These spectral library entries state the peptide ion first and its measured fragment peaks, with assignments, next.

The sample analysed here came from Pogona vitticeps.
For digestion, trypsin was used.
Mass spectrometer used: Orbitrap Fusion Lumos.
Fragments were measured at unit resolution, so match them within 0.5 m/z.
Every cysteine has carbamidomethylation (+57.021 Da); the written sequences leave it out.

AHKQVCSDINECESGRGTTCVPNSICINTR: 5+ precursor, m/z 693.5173
> 212.28(116)
> 281.29(113)
> 299.31(130)
> 390.37(102) (y3)
> 464.34(155)
> 503.55(168)
> 520.99(117)
> 529.45(230)
> 537.82(217) (y9++)
> 538.58(295)
> 564.45(96) (b5)
> 577.58(253) (b10++)
> 611.30(97)
> 628.03(114)
> 633.59(102)
> 641.75(127)
> 642.38(168)
> 661.37(137)
> 663.48(938) (y5)
> 665.24(142)
> 668.23(97)
> 677.22(150)
> 682.74(105)
> 688.78(310)
> 705.30(250)
> 711.36(153)
> 716.50(109)
> 722.02(226) (b12++)
> 724.52(107) (b6)
> 728.37(320) (y19+++)
> 734.25(259)
> 749.66(152)
> 755.45(229)
> 758.49(198) (y6-H2O)
> 764.53(104)
> 776.54(302) (y6)
> 786.66(156) (b13++)
> 792.32(103)
> 812.34(107)
> 821.63(122)
> 831.34(126)
> 847.79(102)
> 863.53(408) (y7)
> 873.15(113)
> 922.57(180)
> 926.46(156) (b8)
> 956.43(100)
> 960.55(125) (y8-NH3)
> 973.07(105)
> 977.59(371) (y8)
> 981.58(104)
> 1015.74(134) (b18++)
> 1039.56(160) (b9)
> 1048.37(115)
> 1056.77(194)
> 1057.65(568)
> 1066.21(240) (b19++)
> 1074.58(999) (y9)
> 1091.76(184) (y19++)
> 1100.69(550)
> 1137.73(115)
> 1146.26(486) (b20++)
> 1181.76(151)
> 1195.76(451) (b21++)
Estimated confidence: 0.99

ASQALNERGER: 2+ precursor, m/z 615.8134
> 168.14(20)
> 175.17(24) (y1)
> 179.10(15)
> 186.20(17)
> 204.12(75)
> 266.17(17)
> 467.92(19)
> 476.33(22)
> 500.10(15)
> 509.10(14)
> 517.61(58) (y4)
> 518.35(33)
> 522.06(19)
> 527.35(16)
> 529.34(15)
> 537.02(20)
> 538.31(16)
> 540.14(21)
> 544.62(18)
> 548.59(16)
> 550.62(22)
> 554.59(15)
> 557.27(24)
> 559.51(19)
> 563.01(34)
> 566.03(23)
> 568.56(26) (b6-NH3)
> 569.47(56)
> 574.95(18)
> 578.02(999)
> 582.99(25)
> 587.22(23)
> 589.52(21)
> 594.76(41)
> 597.53(21)
> 598.34(28)
> 601.19(21)
> 606.65(43)
> 607.48(72)
> 609.49(89)
> 610.35(18)
> 627.75(14)
> 659.07(23)
> 664.77(16)
> 670.53(21)
> 679.53(358)
> 688.52(31)
> 703.26(14)
> 714.52(20) (b7)
> 716.42(18)
> 720.73(24)
> 743.54(26) (y6-NH3)
> 760.57(437) (y6)
> 807.11(15)
> 809.18(22)
> 814.47(14)
> 841.60(227)
> 856.53(19)
> 859.57(27)
> 927.47(21)
> 934.45(21)
> 1056.55(23) (b10)
> 1137.53(36)
> 1154.55(22)
Estimated confidence: 0.95

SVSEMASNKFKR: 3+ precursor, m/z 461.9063
> 159.18(414) (a2)
> 173.20(75)
> 175.20(79) (y1)
> 187.18(112) (b2)
> 189.14(54)
> 199.23(54)
> 201.22(31)
> 215.21(37)
> 217.16(109)
> 243.20(31)
> 348.15(49)
> 359.05(51)
> 381.48(42)
> 386.12(41)
> 390.46(91) (y6++)
> 419.41(45)
> 425.75(118) (y7++)
> 429.12(66)
> 438.37(33)
> 442.51(71)
> 444.32(36)
> 449.41(40)
> 450.42(73) (y3)
> 452.38(34)
> 453.95(32)
> 456.09(53)
> 457.98(57)
> 470.28(94)
> 470.92(100)
> 472.55(118)
> 474.94(47)
> 482.53(53)
> 491.46(304) (y8++)
> 495.89(56)
> 506.27(37)
> 522.34(47)
> 527.45(31)
> 529.94(39)
> 531.04(62)
> 532.88(67)
> 536.69(51)
> 538.44(42)
> 546.95(73)
> 550.51(53)
> 555.95(108) (y9++)
> 562.12(43)
> 572.68(69)
> 578.50(123) (y4)
> 581.59(39)
> 590.69(85)
> 591.39(35)
> 599.54(999) (y10++)
> 604.34(33)
> 614.76(47)
> 651.34(52)
> 663.57(62)
> 692.45(62)
> 722.36(137)
> 743.41(54)
> 779.47(201) (y6)
> 804.65(31)
> 850.51(201) (y7)
> 939.55(81)
> 981.55(157) (y8)
Estimated confidence: 0.99

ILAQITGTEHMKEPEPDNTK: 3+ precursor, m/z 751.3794
> 199.21(232) (a2)
> 200.17(74)
> 227.17(178) (b2)
> 298.21(47) (b3)
> 313.35(62)
> 362.23(56) (y3)
> 426.38(89) (b4)
> 526.32(48)
> 574.33(191) (y5)
> 646.50(48)
> 647.30(59)
> 657.34(41)
> 663.48(100) (y11++)
> 675.10(41)
> 694.56(41)
> 717.45(48)
> 721.50(63)
> 727.25(54)
> 737.82(44)
> 744.72(55)
> 778.58(43) (y13++)
> 782.24(58)
> 784.44(75)
> 788.39(44)
> 800.45(228) (y7)
> 806.86(100) (y14++)
> 807.57(135)
> 812.69(53)
> 819.37(41)
> 838.55(58)
> 842.79(54)
> 848.56(129) (y15-H2O++)
> 857.68(581) (y15++)
> 871.23(42)
> 881.32(69)
> 896.53(81)
> 898.57(43)
> 904.78(42)
> 905.61(90)
> 914.24(545) (y16++)
> 919.60(45)
> 925.88(52)
> 929.45(94) (y8)
> 940.66(42)
> 947.69(64)
> 960.51(55)
> 963.38(44)
> 969.72(215) (y17-NH3++)
> 978.23(218) (y17++)
> 996.21(112)
> 1004.72(160) (y18-H2O++)
> 1013.75(999) (y18++)
> 1057.53(110) (y9)
> 1061.83(49)
> 1070.29(155) (y19++)
> 1097.59(42)
> 1140.59(54)
> 1188.58(87) (y10)
> 1208.59(42)
> 1226.62(71)
> 1253.66(41)
> 1325.64(73) (y11)
> 1452.71(93) (b13)
> 1713.78(42) (y15)
Estimated confidence: 0.99

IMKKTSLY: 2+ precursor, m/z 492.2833
> 169.11(223)
> 182.17(162) (y1)
> 207.25(145)
> 217.16(402) (a2)
> 226.21(96)
> 244.30(92)
> 245.20(128) (b2)
> 347.40(117)
> 356.37(117)
> 370.35(161) (y6++)
> 387.69(147)
> 388.79(97)
> 410.52(132)
> 420.89(161)
> 422.16(99)
> 426.46(132)
> 430.25(113)
> 434.92(135)
> 435.91(482) (y7++)
> 439.12(108)
> 444.41(88)
> 448.35(127)
> 451.36(110)
> 457.38(186)
> 461.68(198)
> 462.42(128)
> 466.08(322)
> 466.91(105)
> 469.95(105)
> 474.37(192)
> 477.23(200)
> 480.46(118)
> 482.52(156)
> 483.42(350)
> 485.78(125)
> 497.55(107)
> 523.07(113)
> 540.34(168)
> 551.58(124)
> 558.44(404)
> 566.27(116)
> 569.29(97)
> 578.72(111)
> 600.10(93)
> 602.57(92)
> 607.82(102)
> 611.38(279) (y5)
> 623.67(114)
> 624.45(170)
> 628.39(90)
> 653.48(126)
> 671.43(179) (b6-H2O)
> 679.09(110)
> 689.42(519) (b6)
> 721.49(107) (y6-H2O)
> 725.35(219)
> 739.47(999) (y6)
> 745.56(89)
> 776.43(207)
> 784.51(100) (b7-H2O)
> 802.54(138) (b7)
> 852.55(93)
> 870.49(637) (y7)
> 888.50(118)
Estimated confidence: 0.99